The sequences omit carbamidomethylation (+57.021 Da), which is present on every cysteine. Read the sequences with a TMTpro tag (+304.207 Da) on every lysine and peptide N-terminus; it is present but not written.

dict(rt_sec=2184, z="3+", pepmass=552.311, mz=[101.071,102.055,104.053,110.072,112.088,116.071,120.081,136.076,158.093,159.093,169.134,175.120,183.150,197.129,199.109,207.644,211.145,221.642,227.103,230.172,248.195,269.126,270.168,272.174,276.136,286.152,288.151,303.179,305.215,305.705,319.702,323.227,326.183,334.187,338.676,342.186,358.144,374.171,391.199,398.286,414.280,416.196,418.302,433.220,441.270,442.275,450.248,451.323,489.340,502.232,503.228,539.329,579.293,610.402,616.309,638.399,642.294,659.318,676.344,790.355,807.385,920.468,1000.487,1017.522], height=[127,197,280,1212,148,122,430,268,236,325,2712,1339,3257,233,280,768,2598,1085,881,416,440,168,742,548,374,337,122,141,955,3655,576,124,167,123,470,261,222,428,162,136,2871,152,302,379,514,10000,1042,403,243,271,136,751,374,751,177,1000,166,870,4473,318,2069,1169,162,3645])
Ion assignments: 442.275 (b1), 676.344 (y5), 1017.522 (y8), 183.150 (int. PL-CO), 414.280 (a1), 169.134 (int. PV-CO), 211.145 (int. PL), 807.385 (y6), 175.120 (y1), 110.072 (imm(H)), 920.468 (y7), 221.642 (b1²⁺), 450.248 (y3), 638.399 (b3), 305.215 (intact tag), 227.103 (int. PE), 659.318 (y5-NH3), 539.329 (b2), 610.402 (a3), 270.168 (b2²⁺), 319.702 (b3²⁺), 338.676 (y5²⁺), 120.081 (imm(F)), 374.171 (int. PEF), 433.220 (y3-NH3), 579.293 (y4), 276.136 (int. FQ), 286.152 (y2-NH3), 790.355 (y6-NH3), 104.053 (imm(M)), 199.109 (int. PE-CO), 502.232 (int. PEFQ), 342.186 (int. PLM), 158.093 (y1-NH3), 197.129 (int. PV), 358.144 (int. MPE), 102.055 (imm(E)), 112.088 (imm(R-NH3)), 303.179 (y2), 101.071 (imm(Q))
Best match: HPVPLMPEFQR
Estimated confidence: secure, 99%
Not ruled out: none found
Formula: C70[13C]7H120N18[15N]2O18S; Theoretical neutral mass: 1653.8986 Da; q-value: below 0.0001; Protein: BMP/retinoic acid-inducible neural-specific protein 1 (Brinp1, Q920P3); Stretches of unproven order: none

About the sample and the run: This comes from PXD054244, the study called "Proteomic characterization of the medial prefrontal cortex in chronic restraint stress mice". The sample analysed here came from Mus musculus. Experimental condition: material: medial prefrontal cortex. The proteins underwent trypsin digestion. The spectra were recorded on Orbitrap Fusion Lumos.